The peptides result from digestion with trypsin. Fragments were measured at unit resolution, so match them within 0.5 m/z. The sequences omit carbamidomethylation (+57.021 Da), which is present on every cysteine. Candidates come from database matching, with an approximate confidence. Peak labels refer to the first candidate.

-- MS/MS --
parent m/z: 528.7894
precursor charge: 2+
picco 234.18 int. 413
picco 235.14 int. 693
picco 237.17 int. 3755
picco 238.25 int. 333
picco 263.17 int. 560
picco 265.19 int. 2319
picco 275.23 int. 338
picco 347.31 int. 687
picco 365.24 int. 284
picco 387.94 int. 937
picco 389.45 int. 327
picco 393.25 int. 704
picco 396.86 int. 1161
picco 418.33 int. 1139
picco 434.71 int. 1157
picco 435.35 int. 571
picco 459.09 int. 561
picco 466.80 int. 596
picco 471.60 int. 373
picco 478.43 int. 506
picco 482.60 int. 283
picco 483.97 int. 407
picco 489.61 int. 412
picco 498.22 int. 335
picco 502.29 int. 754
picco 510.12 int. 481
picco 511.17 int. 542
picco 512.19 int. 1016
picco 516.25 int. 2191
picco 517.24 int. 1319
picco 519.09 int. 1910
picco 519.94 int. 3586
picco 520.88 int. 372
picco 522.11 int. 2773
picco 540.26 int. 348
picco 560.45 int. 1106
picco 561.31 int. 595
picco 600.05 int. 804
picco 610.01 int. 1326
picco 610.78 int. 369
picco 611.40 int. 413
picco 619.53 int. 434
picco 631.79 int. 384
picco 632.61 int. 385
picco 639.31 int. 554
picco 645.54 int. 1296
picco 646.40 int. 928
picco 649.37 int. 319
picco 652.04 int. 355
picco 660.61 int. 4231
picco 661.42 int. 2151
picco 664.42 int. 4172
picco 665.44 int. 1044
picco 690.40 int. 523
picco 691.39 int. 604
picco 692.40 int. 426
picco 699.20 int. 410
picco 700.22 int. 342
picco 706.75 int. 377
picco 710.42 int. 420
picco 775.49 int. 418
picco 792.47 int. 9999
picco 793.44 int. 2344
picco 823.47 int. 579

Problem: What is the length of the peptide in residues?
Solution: Number of residues: 9.

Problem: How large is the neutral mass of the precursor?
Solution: In daltons, 1055.564, from (m/z − 1.00728) × 2.

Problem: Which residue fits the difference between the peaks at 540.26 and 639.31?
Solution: The match is valine (V): gap 99.05, residue mass 99.07.

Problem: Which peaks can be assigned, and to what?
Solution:
  234.18 y(2)
  347.31 y(3)
  418.33 y(4)
  664.42 y(6)
  792.47 y(7)
  396.86 y(7)++
  265.19 b(2)
  393.25 b(3)
  540.26 b(4)
  639.31 b(5)
  710.42 b(6)
  823.47 b(7)
  775.49 y(7)-NH3
  387.94 y(7)-H2O++
  237.17 a(2)
  365.24 a(3)
  611.40 a(5)
  519.94 precursor-H2O++
  665.44 y(6) isotope
  793.44 y(7) isotope

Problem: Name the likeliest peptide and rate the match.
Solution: TYQFVALSK (99%)

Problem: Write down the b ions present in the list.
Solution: b2, b3, b4, b5, b6 and b7.

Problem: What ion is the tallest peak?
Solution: mz=792.47; ion=y(7); description=the last 7 residues (QFVALSK), charge 1+